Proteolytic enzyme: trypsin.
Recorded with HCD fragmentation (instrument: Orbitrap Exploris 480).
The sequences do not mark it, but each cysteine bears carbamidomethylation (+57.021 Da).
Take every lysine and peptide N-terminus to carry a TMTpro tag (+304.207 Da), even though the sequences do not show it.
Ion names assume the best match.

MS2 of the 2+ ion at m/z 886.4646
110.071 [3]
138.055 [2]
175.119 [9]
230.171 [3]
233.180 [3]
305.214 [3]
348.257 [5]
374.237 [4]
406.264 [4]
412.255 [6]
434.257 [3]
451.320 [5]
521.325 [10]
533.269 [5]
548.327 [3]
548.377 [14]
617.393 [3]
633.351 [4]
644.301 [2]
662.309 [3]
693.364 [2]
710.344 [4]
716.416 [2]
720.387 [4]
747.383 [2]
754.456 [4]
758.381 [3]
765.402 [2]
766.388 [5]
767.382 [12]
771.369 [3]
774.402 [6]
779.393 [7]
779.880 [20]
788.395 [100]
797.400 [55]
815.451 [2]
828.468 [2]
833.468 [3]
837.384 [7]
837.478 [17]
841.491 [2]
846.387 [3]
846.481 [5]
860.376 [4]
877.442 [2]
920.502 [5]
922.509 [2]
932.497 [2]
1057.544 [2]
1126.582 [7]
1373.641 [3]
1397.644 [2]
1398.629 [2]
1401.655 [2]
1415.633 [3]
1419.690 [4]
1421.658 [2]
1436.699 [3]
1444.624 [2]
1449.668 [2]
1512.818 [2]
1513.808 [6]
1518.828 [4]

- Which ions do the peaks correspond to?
  451.320,y1 +K
548.377,y2 +P
434.257,b1 +E
633.351,b3 +AQ
720.387,b4 +S
833.468,b5 +L
920.502,b6 +S
617.393,y3-H3PO4
754.456,y4-H3PO4
841.491,y5-H3PO4
815.451,b5-H2O
1126.582,b8-H3PO4
406.264,a1
837.478,precursor-H3PO4++
110.071,Imm-H
305.214,cleaved tag

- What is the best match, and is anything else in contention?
    EAQSLSHS[+79.9663]PK [very high, 99%]

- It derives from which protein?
  PDZ domain-containing protein 8 (PDZD8, Q8NEN9), residues 514 to 523.

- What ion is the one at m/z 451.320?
  It is y1 at m/z 451.320: the last residue (K), charge 1+.